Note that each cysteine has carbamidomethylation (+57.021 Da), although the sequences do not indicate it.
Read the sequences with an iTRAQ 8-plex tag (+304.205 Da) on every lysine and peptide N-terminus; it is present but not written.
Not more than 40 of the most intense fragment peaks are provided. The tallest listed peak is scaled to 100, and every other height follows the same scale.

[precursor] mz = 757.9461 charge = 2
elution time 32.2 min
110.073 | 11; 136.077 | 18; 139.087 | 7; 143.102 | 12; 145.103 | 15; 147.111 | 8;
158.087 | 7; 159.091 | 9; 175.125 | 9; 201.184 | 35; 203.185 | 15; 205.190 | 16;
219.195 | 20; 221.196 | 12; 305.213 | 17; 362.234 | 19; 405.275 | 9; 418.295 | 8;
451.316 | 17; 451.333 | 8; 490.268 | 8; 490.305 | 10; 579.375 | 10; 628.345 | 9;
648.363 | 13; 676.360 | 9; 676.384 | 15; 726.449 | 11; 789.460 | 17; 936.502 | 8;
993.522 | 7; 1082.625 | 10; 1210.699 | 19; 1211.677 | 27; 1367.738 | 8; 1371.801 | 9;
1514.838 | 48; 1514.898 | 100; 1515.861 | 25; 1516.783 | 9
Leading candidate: GAGWLFGAK
Reliability: 99%
Calculated mass: 1513.8867 Da
Error: -5.9 ppm
Matched intensity: 36%
Cleavages seen: 6 of 8
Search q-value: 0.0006
Protein: Serine/threonine-protein phosphatase (PPP6C, A0ABI7ZWS4)
Precursor neutral mass: 1513.878 Da
Peaks accounted for:
- 451.316: y1
- 579.375: y3
- 726.449: y4
- 1082.625: y7
- 362.234: b1
- 676.384: b4
- 789.460: b5
- 405.275: a2
- 1514.898: p
- 159.091: Imm-W
- 305.213: intact tag

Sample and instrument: The sample is from Felis catus. Conditions of this sample: time: 7 days post-infection. Protease for the digest: trypsin. Measurements were performed with TripleTOF 5600 as the instrument.